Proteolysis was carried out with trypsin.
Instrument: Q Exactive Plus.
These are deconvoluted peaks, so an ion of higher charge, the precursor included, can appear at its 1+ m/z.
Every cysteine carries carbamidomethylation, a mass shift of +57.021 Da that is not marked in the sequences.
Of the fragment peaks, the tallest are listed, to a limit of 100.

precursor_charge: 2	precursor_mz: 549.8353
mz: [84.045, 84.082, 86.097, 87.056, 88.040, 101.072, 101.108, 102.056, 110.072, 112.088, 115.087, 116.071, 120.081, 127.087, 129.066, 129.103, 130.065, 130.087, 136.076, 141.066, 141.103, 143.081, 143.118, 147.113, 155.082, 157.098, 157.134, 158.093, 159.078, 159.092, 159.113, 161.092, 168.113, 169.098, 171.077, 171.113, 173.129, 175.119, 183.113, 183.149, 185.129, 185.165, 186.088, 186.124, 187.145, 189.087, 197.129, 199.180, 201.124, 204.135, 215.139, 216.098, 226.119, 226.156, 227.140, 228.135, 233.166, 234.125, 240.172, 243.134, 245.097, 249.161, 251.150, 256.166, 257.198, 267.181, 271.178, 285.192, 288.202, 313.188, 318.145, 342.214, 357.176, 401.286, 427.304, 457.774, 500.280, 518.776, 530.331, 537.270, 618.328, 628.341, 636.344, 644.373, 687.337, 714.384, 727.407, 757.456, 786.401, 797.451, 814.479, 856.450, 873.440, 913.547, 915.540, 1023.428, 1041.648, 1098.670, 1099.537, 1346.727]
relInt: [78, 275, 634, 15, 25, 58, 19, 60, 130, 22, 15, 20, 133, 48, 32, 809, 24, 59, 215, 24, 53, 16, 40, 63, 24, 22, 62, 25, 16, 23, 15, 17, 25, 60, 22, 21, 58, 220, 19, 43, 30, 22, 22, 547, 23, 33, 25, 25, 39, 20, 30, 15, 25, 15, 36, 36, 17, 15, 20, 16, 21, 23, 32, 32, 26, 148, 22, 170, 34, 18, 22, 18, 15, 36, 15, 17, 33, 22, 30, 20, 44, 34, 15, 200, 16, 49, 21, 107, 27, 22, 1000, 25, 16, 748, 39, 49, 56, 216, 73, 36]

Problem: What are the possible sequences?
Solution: GKVGINELLR [very high, 99%]

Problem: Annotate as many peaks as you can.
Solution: 175.119: y1, 288.202: y2, 401.286: y3, 530.331: y4, 644.373: y5, 757.456: y6, 814.479: y7, 913.547: y8, 1041.648: y9, 186.124: b2, 285.192: b3, 342.214: b4, 158.093: y1-NH3, 271.178: y2-NH3, 797.451: y7-NH3, 168.113: b2-H2O, 169.098: b2-NH3, 267.181: b3-H2O, 257.198: a3, 1098.670: precursor, 129.103: VG-CO internal, 143.118: GI-CO internal, 157.098: VG internal, 171.113: GI internal, 215.139: EL-CO internal, 228.135: IN internal, 243.134: EL internal, 357.176: INE internal, 84.045: immonium E-H2O, 84.082: immonium K-NH3, 86.097: immonium L/I, 87.056: immonium N, 101.108: immonium K, 102.056: immonium E, 112.088: immonium R-NH3

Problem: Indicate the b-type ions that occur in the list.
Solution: b2, b3 and b4.